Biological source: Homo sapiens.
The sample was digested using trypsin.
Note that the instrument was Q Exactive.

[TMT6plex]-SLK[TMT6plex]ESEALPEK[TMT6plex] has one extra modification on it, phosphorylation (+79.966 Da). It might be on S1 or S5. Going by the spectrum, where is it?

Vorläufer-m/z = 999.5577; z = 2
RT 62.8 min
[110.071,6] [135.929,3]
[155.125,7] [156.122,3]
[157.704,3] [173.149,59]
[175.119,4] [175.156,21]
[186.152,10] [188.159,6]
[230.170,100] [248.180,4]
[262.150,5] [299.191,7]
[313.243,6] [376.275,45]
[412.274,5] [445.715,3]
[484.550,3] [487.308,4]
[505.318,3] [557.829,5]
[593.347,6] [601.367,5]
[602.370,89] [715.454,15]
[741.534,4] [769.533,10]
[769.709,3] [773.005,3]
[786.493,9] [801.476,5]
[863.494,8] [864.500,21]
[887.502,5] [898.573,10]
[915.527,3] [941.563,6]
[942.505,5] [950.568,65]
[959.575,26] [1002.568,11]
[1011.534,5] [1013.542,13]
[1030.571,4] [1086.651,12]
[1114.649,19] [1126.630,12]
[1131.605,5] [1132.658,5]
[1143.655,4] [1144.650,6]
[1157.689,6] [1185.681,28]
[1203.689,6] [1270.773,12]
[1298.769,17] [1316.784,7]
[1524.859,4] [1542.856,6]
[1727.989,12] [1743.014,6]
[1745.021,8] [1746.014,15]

Placement on S1 fits y10^2 at 801.476, y7 at 1002.568 and y8 at 1131.605; placement on S5 does not. The modification is placed on S1, which gives [TMT6plex]-S[Phospho]LK[TMT6plex]ESEALPEK[TMT6plex].

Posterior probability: 99%
Fragment assignments:
* 230.170 = cleaved tag
* 376.275 = y1
* 412.274 = b2-H3PO4
* 487.308 = y2-H2O
* 505.318 = y2
* 557.829 = b6-H3PO4^2
* 593.347 = b7-H3PO4^2
* 602.370 = y3
* 715.454 = y4
* 769.533 = b3-H3PO4
* 786.493 = y5
* 801.476 = y10^2
* 898.573 = b4-H3PO4
* 915.527 = y6
* 950.568 = p-H3PO4^2
* 1002.568 = y7
* 1114.649 = b6-H3PO4
* 1131.605 = y8
* 1185.681 = b7-H3PO4
* 1298.769 = b8-H3PO4
* 1524.859 = b10-H3PO4